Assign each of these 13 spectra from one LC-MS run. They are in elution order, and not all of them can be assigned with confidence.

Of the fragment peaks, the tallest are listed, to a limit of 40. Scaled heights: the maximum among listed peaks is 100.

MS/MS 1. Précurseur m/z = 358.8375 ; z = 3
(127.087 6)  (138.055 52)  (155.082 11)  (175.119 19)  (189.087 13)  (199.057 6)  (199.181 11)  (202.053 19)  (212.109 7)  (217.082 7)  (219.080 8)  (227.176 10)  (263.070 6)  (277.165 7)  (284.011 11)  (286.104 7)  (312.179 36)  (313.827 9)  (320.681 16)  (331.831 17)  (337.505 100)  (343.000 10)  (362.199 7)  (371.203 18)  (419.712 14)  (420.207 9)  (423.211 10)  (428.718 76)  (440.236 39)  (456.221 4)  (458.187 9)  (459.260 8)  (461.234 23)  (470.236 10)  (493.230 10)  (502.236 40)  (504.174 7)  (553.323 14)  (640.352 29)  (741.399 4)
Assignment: AM(ox)DTSLQHR (very high, 99%)
Marked peaks:
(127.087 6)(?)  (138.055 52)(?)  (155.082 11)(b(2)-CH4SO)  (175.119 19)(y(1))  (189.087 13)(int TS)  (199.057 6)(?)  (199.181 11)(?)  (202.053 19)(?)  (212.109 7)(y(3)-NH3++)  (217.082 7)(int DT)  (219.080 8)(b(2))  (227.176 10)(?)  (263.070 6)(int M(ox)D)  (277.165 7)(y(4)++)  (284.011 11)(?)  (286.104 7)(?)  (312.179 36)(y(2))  (313.827 9)(?)  (320.681 16)(y(5)++)  (331.831 17)(?)  (337.505 100)(precursor-CH4SO+++)  (343.000 10)(?)  (362.199 7)(y(6)-H2O++)  (371.203 18)(y(6)++)  (419.712 14)(y(7)-H2O++)  (420.207 9)(y(7)-NH3++)  (423.211 10)(y(3)-NH3)  (428.718 76)(y(7)++)  (440.236 39)(y(3))  (456.221 4)(?)  (458.187 9)(b(5)-CH4SO)  (459.260 8)(?)  (461.234 23)(?)  (470.236 10)(y(8)-CH4SO++)  (493.230 10)(y(8)-H2O++)  (502.236 40)(y(8)++)  (504.174 7)(b(5)-H2O)  (553.323 14)(y(4))  (640.352 29)(y(5))  (741.399 4)(y(6))

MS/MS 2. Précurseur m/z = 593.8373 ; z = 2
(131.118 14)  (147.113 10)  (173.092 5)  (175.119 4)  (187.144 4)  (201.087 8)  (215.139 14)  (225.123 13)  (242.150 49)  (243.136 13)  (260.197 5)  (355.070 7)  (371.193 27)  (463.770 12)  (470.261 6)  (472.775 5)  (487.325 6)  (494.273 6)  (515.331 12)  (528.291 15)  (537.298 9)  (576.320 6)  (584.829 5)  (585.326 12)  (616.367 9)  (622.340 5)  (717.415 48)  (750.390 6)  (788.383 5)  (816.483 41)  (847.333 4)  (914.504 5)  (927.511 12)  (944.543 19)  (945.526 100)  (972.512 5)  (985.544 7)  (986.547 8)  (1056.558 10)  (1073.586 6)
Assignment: LQQ(deam)VTENLIK (high, 95%)
Marked peaks:
(131.118 14)(?)  (147.113 10)(y(1))  (173.092 5)(?)  (175.119 4)(?)  (187.144 4)(?)  (201.087 8)(?)  (215.139 14)(?)  (225.123 13)(b(2)-NH3)  (242.150 49)(b(2))  (243.136 13)(?)  (260.197 5)(y(2))  (355.070 7)(?)  (371.193 27)(b(3))  (463.770 12)(?)  (470.261 6)(b(4))  (472.775 5)(?)  (487.325 6)(y(4))  (494.273 6)(?)  (515.331 12)(?)  (528.291 15)(y(9)-H2O++)  (537.298 9)(y(9)++)  (576.320 6)(?)  (584.829 5)(precursor-H2O++)  (585.326 12)(precursor-NH3++)  (616.367 9)(y(5))  (622.340 5)(?)  (717.415 48)(y(6))  (750.390 6)(?)  (788.383 5)(?)  (816.483 41)(y(7))  (847.333 4)(?)  (914.504 5)(?)  (927.511 12)(y(8)-H2O)  (944.543 19)(?)  (945.526 100)(y(8))  (972.512 5)(?)  (985.544 7)(?)  (986.547 8)(?)  (1056.558 10)(y(9)-NH3)  (1073.586 6)(y(9))

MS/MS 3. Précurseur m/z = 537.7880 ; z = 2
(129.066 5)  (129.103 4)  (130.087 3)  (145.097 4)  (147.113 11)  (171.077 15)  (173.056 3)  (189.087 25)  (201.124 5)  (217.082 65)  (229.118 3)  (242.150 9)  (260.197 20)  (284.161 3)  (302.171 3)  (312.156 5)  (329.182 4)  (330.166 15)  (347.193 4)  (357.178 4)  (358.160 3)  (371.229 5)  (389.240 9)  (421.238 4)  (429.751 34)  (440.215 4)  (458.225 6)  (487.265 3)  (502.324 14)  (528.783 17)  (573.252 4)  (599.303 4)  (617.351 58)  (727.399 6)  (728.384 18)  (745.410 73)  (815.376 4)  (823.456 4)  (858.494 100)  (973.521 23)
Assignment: TDLQDLELK (very high, 99%)
Marked peaks:
(129.066 5)(?)  (129.103 4)(y(1)-H2O)  (130.087 3)(y(1)-NH3)  (145.097 4)(?)  (147.113 11)(y(1))  (171.077 15)(?)  (173.056 3)(?)  (189.087 25)(a(2))  (201.124 5)(int DL-CO)  (217.082 65)(b(2))  (229.118 3)(int DL)  (242.150 9)(int LQ)  (260.197 20)(y(2))  (284.161 3)(?)  (302.171 3)(a(3))  (312.156 5)(b(3)-H2O)  (329.182 4)(?)  (330.166 15)(b(3))  (347.193 4)(?)  (357.178 4)(int DLQ)  (358.160 3)(int DLE)  (371.229 5)(y(3)-H2O)  (389.240 9)(y(3))  (421.238 4)(y(7)-NH3++)  (429.751 34)(y(7)++)  (440.215 4)(b(4)-H2O)  (458.225 6)(b(4))  (487.265 3)(y(8)++)  (502.324 14)(y(4))  (528.783 17)(precursor-H2O++)  (573.252 4)(b(5))  (599.303 4)(?)  (617.351 58)(y(5))  (727.399 6)(y(6)-H2O)  (728.384 18)(y(6)-NH3)  (745.410 73)(y(6))  (815.376 4)(b(7))  (823.456 4)(?)  (858.494 100)(y(7))  (973.521 23)(y(8))

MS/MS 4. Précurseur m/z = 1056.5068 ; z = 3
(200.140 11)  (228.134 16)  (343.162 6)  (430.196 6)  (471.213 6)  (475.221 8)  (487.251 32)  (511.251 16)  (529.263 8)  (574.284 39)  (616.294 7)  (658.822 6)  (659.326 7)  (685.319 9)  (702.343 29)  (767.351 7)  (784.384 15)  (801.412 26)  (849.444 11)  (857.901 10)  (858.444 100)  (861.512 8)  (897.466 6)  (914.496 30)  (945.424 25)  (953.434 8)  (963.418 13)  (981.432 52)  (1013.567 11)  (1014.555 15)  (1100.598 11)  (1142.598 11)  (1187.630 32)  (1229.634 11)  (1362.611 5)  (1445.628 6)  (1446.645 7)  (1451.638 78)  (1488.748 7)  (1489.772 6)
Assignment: ETRTGPLGC(cam)SNYDNLDSVSSVLVQSPENK picked at isotope +1 (high, 90%)
Marked peaks:
(200.140 11)(int NL-CO)  (228.134 16)(int NL)  (343.162 6)(y(6)-NH3++)  (430.196 6)(int NLDS)  (471.213 6)(?)  (475.221 8)(?)  (487.251 32)(y(4))  (511.251 16)(?)  (529.263 8)(?)  (574.284 39)(y(5))  (616.294 7)(?)  (658.822 6)(?)  (659.326 7)(?)  (685.319 9)(y(6)-NH3)  (702.343 29)(y(6))  (767.351 7)(?)  (784.384 15)(y(7)-NH3)  (801.412 26)(y(7))  (849.444 11)(y(16)-H2O++)  (857.901 10)(?)  (858.444 100)(y(16)++)  (861.512 8)(?)  (897.466 6)(y(8)-NH3)  (914.496 30)(y(8))  (945.424 25)(?)  (953.434 8)(?)  (963.418 13)(?)  (981.432 52)(b(18)-H2O++)  (1013.567 11)(y(9))  (1014.555 15)(?)  (1100.598 11)(y(10))  (1142.598 11)(?)  (1187.630 32)(y(11))  (1229.634 11)(?)  (1362.611 5)(?)  (1445.628 6)(?)  (1446.645 7)(?)  (1451.638 78)(?)  (1488.748 7)(y(14))  (1489.772 6)(?)

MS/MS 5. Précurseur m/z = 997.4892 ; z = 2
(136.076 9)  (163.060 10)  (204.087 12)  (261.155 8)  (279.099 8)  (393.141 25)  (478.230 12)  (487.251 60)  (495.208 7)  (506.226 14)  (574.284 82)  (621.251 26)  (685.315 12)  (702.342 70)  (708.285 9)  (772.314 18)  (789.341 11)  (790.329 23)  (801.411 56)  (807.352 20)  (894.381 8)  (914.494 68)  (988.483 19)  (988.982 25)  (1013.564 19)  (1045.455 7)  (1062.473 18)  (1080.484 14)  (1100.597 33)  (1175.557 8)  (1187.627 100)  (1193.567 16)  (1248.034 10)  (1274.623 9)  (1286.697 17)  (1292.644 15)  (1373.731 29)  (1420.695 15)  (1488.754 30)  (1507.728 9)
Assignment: YDNLDSVSSVLVQSPENK (very high, 99%)
Marked peaks:
(136.076 9)(imm. Y)  (163.060 10)(?)  (204.087 12)(?)  (261.155 8)(y(2))  (279.099 8)(b(2))  (393.141 25)(b(3))  (478.230 12)(a(4))  (487.251 60)(y(4))  (495.208 7)(?)  (506.226 14)(b(4))  (574.284 82)(y(5))  (621.251 26)(b(5))  (685.315 12)(y(6)-NH3)  (702.342 70)(y(6))  (708.285 9)(b(6))  (772.314 18)(?)  (789.341 11)(b(7)-H2O)  (790.329 23)(b(7)-NH3)  (801.411 56)(y(7))  (807.352 20)(b(7))  (894.381 8)(b(8))  (914.494 68)(y(8))  (988.483 19)(precursor-H2O++)  (988.982 25)(precursor-NH3++)  (1013.564 19)(y(9))  (1045.455 7)(?)  (1062.473 18)(b(10)-H2O)  (1080.484 14)(b(10))  (1100.597 33)(y(10))  (1175.557 8)(b(11)-H2O)  (1187.627 100)(y(11))  (1193.567 16)(b(11))  (1248.034 10)(?)  (1274.623 9)(b(12)-H2O)  (1286.697 17)(y(12))  (1292.644 15)(b(12))  (1373.731 29)(y(13))  (1420.695 15)(b(13))  (1488.754 30)(y(14))  (1507.728 9)(b(14))

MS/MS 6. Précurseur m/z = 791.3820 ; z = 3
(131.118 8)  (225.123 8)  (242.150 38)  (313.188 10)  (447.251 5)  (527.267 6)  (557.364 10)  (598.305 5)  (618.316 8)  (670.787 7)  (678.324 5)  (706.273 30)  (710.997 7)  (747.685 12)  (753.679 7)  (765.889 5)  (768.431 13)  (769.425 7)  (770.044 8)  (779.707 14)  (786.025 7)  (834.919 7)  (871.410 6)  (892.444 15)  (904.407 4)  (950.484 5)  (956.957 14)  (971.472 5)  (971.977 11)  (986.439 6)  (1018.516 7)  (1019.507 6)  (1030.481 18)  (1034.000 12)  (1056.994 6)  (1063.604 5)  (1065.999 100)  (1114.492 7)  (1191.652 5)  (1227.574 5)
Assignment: IQAM(ox)EDSLLQIQDSWATHNR (very high, 99%)
Marked peaks:
(131.118 8)(?)  (225.123 8)(b(2)-NH3)  (242.150 38)(b(2))  (313.188 10)(b(3))  (447.251 5)(?)  (527.267 6)(y(4))  (557.364 10)(?)  (598.305 5)(y(5))  (618.316 8)(?)  (670.787 7)(?)  (678.324 5)(y(11)++)  (706.273 30)(?)  (710.997 7)(y(18)+++)  (747.685 12)(?)  (753.679 7)(?)  (765.889 5)(?)  (768.431 13)(?)  (769.425 7)(?)  (770.044 8)(precursor-CH4SO+++)  (779.707 14)(?)  (786.025 7)(?)  (834.919 7)(y(14)++)  (871.410 6)(y(7))  (892.444 15)(y(15)++)  (904.407 4)(b(8))  (950.484 5)(?)  (956.957 14)(y(16)++)  (971.472 5)(?)  (971.977 11)(?)  (986.439 6)(y(8))  (1018.516 7)(?)  (1019.507 6)(?)  (1030.481 18)(y(17)++)  (1034.000 12)(y(18)-CH4SO++)  (1056.994 6)(y(18)-H2O++)  (1063.604 5)(?)  (1065.999 100)(y(18)++)  (1114.492 7)(y(9))  (1191.652 5)(?)  (1227.574 5)(y(10))

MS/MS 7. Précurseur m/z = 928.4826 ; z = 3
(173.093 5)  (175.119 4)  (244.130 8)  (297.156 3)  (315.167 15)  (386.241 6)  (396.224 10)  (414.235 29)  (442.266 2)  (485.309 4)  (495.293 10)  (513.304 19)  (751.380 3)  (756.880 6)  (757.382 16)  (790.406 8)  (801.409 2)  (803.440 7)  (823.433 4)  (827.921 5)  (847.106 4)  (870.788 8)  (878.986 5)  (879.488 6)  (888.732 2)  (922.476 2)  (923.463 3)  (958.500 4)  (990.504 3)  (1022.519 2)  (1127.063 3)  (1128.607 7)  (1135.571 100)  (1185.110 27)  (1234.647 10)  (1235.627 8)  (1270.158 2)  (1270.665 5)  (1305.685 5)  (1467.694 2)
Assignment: TAAAVVPEQHASVAGQHPLDWLLTDR picked at isotope +1 (high, 90%)
Marked peaks:
(173.093 5)(b(2))  (175.119 4)(y(1))  (244.130 8)(b(3))  (297.156 3)(b(4)-H2O)  (315.167 15)(b(4))  (386.241 6)(a(5))  (396.224 10)(b(5)-H2O)  (414.235 29)(b(5))  (442.266 2)(?)  (485.309 4)(a(6))  (495.293 10)(b(6)-H2O)  (513.304 19)(b(6))  (751.380 3)(?)  (756.880 6)(?)  (757.382 16)(?)  (790.406 8)(?)  (801.409 2)(?)  (803.440 7)(y(6))  (823.433 4)(?)  (827.921 5)(b(17)++)  (847.106 4)(y(23)+++)  (870.788 8)(y(24)+++)  (878.986 5)(?)  (879.488 6)(?)  (888.732 2)(?)  (922.476 2)(precursor-NH3+++)  (923.463 3)(?)  (958.500 4)(y(17)++)  (990.504 3)(b(20)++)  (1022.519 2)(y(18)++)  (1127.063 3)(y(20)-NH3++)  (1128.607 7)(y(9))  (1135.571 100)(y(20)++)  (1185.110 27)(y(21)++)  (1234.647 10)(y(22)++)  (1235.627 8)(?)  (1270.158 2)(y(23)++)  (1270.665 5)(y(23)++ isotope)  (1305.685 5)(y(24)++)  (1467.694 2)(?)

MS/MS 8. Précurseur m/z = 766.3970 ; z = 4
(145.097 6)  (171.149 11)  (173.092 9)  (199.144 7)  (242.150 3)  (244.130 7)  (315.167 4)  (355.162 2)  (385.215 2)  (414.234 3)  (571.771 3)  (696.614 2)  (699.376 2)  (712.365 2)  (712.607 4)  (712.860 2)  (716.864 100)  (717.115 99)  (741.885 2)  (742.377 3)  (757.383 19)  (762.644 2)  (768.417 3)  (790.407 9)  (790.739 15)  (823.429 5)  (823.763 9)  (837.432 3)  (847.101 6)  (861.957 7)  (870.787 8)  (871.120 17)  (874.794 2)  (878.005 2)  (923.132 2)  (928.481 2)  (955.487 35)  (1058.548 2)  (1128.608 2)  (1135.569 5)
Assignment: VVPEQHASVAGQHPLDWLLTDRGPFHR (high, 90%)
Marked peaks:
(145.097 6)(?)  (171.149 11)(a(2))  (173.092 9)(?)  (199.144 7)(b(2))  (242.150 3)(?)  (244.130 7)(?)  (315.167 4)(?)  (355.162 2)(?)  (385.215 2)(y(6)++)  (414.234 3)(?)  (571.771 3)(?)  (696.614 2)(?)  (699.376 2)(y(11)++)  (712.365 2)(?)  (712.607 4)(?)  (712.860 2)(?)  (716.864 100)(y(25)++++)  (717.115 99)(y(25)++++ isotope)  (741.885 2)(?)  (742.377 3)(?)  (757.383 19)(?)  (762.644 2)(?)  (768.417 3)(?)  (790.407 9)(?)  (790.739 15)(?)  (823.429 5)(?)  (823.763 9)(?)  (837.432 3)(y(22)+++)  (847.101 6)(?)  (861.957 7)(y(14)++)  (870.787 8)(?)  (871.120 17)(?)  (874.794 2)(?)  (878.005 2)(?)  (923.132 2)(y(24)+++)  (928.481 2)(?)  (955.487 35)(y(25)+++)  (1058.548 2)(y(18)++)  (1128.608 2)(?)  (1135.569 5)(?)

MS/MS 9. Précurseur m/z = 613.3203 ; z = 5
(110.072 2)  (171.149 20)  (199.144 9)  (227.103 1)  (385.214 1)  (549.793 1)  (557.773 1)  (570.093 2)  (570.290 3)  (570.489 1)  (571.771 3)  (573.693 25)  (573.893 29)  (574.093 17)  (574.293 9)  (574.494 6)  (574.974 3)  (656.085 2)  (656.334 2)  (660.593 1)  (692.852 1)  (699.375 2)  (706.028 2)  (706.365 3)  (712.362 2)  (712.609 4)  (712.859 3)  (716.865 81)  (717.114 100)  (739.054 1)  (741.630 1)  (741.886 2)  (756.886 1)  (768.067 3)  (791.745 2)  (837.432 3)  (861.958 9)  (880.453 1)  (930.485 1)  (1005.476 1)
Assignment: VVPEQHASVAGQHPLDWLLTDRGPFHR (high, 90%)
Marked peaks:
(110.072 2)(imm. H)  (171.149 20)(a(2))  (199.144 9)(b(2))  (227.103 1)(?)  (385.214 1)(y(6)++)  (549.793 1)(y(9)++)  (557.773 1)(?)  (570.093 2)(?)  (570.290 3)(?)  (570.489 1)(?)  (571.771 3)(?)  (573.693 25)(y(25)^5)  (573.893 29)(y(25)^5 isotope)  (574.093 17)(y(25)^5 2nd isotope)  (574.293 9)(y(25)^5 3rd isotope)  (574.494 6)(?)  (574.974 3)(y(14)+++)  (656.085 2)(?)  (656.334 2)(?)  (660.593 1)(?)  (692.852 1)(?)  (699.375 2)(y(11)++)  (706.028 2)(y(18)+++)  (706.365 3)(y(18)+++ isotope)  (712.362 2)(?)  (712.609 4)(?)  (712.859 3)(?)  (716.865 81)(?)  (717.114 100)(?)  (739.054 1)(y(19)+++)  (741.630 1)(?)  (741.886 2)(?)  (756.886 1)(y(12)++)  (768.067 3)(y(20)+++)  (791.745 2)(y(21)+++)  (837.432 3)(y(22)+++)  (861.958 9)(y(14)++)  (880.453 1)(?)  (930.485 1)(y(15)++)  (1005.476 1)(?)

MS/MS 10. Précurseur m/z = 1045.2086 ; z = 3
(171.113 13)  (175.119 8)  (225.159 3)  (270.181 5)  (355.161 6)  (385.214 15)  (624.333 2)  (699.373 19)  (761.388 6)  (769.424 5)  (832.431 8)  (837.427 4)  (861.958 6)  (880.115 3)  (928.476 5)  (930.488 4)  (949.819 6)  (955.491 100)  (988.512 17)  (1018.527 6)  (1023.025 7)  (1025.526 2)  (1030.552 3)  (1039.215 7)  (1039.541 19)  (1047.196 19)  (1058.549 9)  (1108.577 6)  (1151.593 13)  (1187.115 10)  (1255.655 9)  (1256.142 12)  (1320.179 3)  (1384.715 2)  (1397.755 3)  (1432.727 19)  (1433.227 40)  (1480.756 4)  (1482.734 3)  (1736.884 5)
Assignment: AVVPEQHASVAGQHPLDWLLTDRGPFHR (high, 90%)
Marked peaks:
(171.113 13)(b(2))  (175.119 8)(y(1))  (225.159 3)(?)  (270.181 5)(b(3))  (355.161 6)(int PEQ)  (385.214 15)(y(6)++)  (624.333 2)(b(6))  (699.373 19)(y(11)++)  (761.388 6)(b(7))  (769.424 5)(y(6))  (832.431 8)(b(8))  (837.427 4)(?)  (861.958 6)(y(14)++)  (880.115 3)(?)  (928.476 5)(?)  (930.488 4)(y(15)++)  (949.819 6)(?)  (955.491 100)(?)  (988.512 17)(y(26)+++)  (1018.527 6)(b(10))  (1023.025 7)(y(17)++)  (1025.526 2)(?)  (1030.552 3)(?)  (1039.215 7)(precursor-H2O+++)  (1039.541 19)(precursor-NH3+++)  (1047.196 19)(?)  (1058.549 9)(y(18)++)  (1108.577 6)(?)  (1151.593 13)(y(20)++)  (1187.115 10)(y(21)++)  (1255.655 9)(y(22)++)  (1256.142 12)(?)  (1320.179 3)(?)  (1384.715 2)(?)  (1397.755 3)(y(11))  (1432.727 19)(y(25)++)  (1433.227 40)(y(25)++ isotope)  (1480.756 4)(?)  (1482.734 3)(?)  (1736.884 5)(b(17))

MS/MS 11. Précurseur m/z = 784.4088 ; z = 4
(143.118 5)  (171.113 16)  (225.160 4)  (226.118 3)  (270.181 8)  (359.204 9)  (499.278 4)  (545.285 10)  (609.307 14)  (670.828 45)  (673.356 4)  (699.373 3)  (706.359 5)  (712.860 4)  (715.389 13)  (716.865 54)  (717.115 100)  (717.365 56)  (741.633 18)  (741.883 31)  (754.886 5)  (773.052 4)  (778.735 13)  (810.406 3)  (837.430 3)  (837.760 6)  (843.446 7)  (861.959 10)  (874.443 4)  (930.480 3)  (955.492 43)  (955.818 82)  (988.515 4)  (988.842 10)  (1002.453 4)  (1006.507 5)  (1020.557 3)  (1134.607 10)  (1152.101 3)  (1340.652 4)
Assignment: AVVPEQHASVAGQHPLDWLLTDRGPFHR picked at isotope +1 (high, 90%)
Marked peaks:
(143.118 5)(a(2))  (171.113 16)(b(2))  (225.160 4)(?)  (226.118 3)(?)  (270.181 8)(b(3))  (359.204 9)(?)  (499.278 4)(?)  (545.285 10)(b(11)++)  (609.307 14)(?)  (670.828 45)(?)  (673.356 4)(?)  (699.373 3)(y(11)++)  (706.359 5)(b(14)++)  (712.860 4)(?)  (715.389 13)(?)  (716.865 54)(y(25)++++)  (717.115 100)(y(25)++++ isotope)  (717.365 56)(y(25)++++ 2nd isotope)  (741.633 18)(y(26)++++)  (741.883 31)(y(26)++++ isotope)  (754.886 5)(b(15)++)  (773.052 4)(?)  (778.735 13)(?)  (810.406 3)(?)  (837.430 3)(y(22)+++)  (837.760 6)(y(22)+++ isotope)  (843.446 7)(?)  (861.959 10)(y(14)++)  (874.443 4)(?)  (930.480 3)(y(15)++)  (955.492 43)(y(25)+++)  (955.818 82)(y(25)+++ isotope)  (988.515 4)(y(26)+++)  (988.842 10)(y(26)+++ isotope)  (1002.453 4)(?)  (1006.507 5)(?)  (1020.557 3)(?)  (1134.607 10)(?)  (1152.101 3)(?)  (1340.652 4)(?)

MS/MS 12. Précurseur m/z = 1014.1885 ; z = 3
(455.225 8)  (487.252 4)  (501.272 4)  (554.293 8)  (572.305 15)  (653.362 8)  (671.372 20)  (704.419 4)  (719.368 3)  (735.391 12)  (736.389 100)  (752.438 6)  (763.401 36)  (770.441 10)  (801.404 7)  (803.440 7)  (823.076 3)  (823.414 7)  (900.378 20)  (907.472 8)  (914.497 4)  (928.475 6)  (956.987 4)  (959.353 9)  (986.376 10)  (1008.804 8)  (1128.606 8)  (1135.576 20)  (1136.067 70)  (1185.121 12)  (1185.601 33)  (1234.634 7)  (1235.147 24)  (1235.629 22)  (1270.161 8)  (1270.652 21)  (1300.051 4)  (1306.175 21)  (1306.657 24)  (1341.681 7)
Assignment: VSATAAAVVPEQHASVAGQ(deam)HPLDWLLTDR (low, 45%) or VSATAAAVVPEQ(deam)HASVAGQHPLDWLLTDR (low, 40%)
Marked peaks for the leading candidate:
(455.225 8)(?)  (487.252 4)(y(4)-NH3)  (501.272 4)(b(6))  (554.293 8)(b(7)-H2O)  (572.305 15)(b(7))  (653.362 8)(b(8)-H2O)  (671.372 20)(b(8))  (704.419 4)(?)  (719.368 3)(?)  (735.391 12)(?)  (736.389 100)(?)  (752.438 6)(b(9)-H2O)  (763.401 36)(?)  (770.441 10)(b(9))  (801.404 7)(?)  (803.440 7)(y(6))  (823.076 3)(?)  (823.414 7)(?)  (900.378 20)(?)  (907.472 8)(?)  (914.497 4)(?)  (928.475 6)(y(26)+++)  (956.987 4)(b(20)++)  (959.353 9)(?)  (986.376 10)(?)  (1008.804 8)(?)  (1128.606 8)(y(9))  (1135.576 20)(?)  (1136.067 70)(y(20)++)  (1185.121 12)(?)  (1185.601 33)(y(21)++)  (1234.634 7)(?)  (1235.147 24)(y(22)++)  (1235.629 22)(?)  (1270.161 8)(?)  (1270.652 21)(y(23)++)  (1300.051 4)(?)  (1306.175 21)(y(24)++)  (1306.657 24)(?)  (1341.681 7)(y(25)++)

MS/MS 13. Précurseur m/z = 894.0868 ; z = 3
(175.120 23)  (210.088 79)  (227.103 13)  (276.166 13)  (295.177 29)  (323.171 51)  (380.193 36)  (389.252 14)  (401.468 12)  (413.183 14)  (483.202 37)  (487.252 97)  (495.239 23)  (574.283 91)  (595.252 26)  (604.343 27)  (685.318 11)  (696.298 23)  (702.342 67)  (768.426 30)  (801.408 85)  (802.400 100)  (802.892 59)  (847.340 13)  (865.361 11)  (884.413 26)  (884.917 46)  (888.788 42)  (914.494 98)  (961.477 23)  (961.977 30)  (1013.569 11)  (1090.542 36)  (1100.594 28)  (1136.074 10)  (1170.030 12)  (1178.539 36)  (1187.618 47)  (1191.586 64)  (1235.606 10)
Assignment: GPLGC(cam)SNYDN(deam)LDSVSSVLVQSPENK (low, 45%) or GPLGC(cam)SN(deam)YDNLDSVSSVLVQSPENK (low, 40%)
Marked peaks for the leading candidate:
(175.120 23)(?)  (210.088 79)(?)  (227.103 13)(?)  (276.166 13)(?)  (295.177 29)(?)  (323.171 51)(?)  (380.193 36)(?)  (389.252 14)(?)  (401.468 12)(?)  (413.183 14)(?)  (483.202 37)(?)  (487.252 97)(y(4))  (495.239 23)(?)  (574.283 91)(y(5))  (595.252 26)(?)  (604.343 27)(?)  (685.318 11)(y(6)-NH3)  (696.298 23)(?)  (702.342 67)(y(6))  (768.426 30)(?)  (801.408 85)(y(7))  (802.400 100)(?)  (802.892 59)(?)  (847.340 13)(?)  (865.361 11)(?)  (884.413 26)(?)  (884.917 46)(?)  (888.788 42)(?)  (914.494 98)(y(8))  (961.477 23)(?)  (961.977 30)(?)  (1013.569 11)(y(9))  (1090.542 36)(?)  (1100.594 28)(y(10))  (1136.074 10)(?)  (1170.030 12)(y(21)-NH3++)  (1178.539 36)(y(21)++)  (1187.618 47)(y(11))  (1191.586 64)(?)  (1235.606 10)(?)

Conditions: The biological source of the sample is Homo sapiens. Method used for fragmentation: HCD.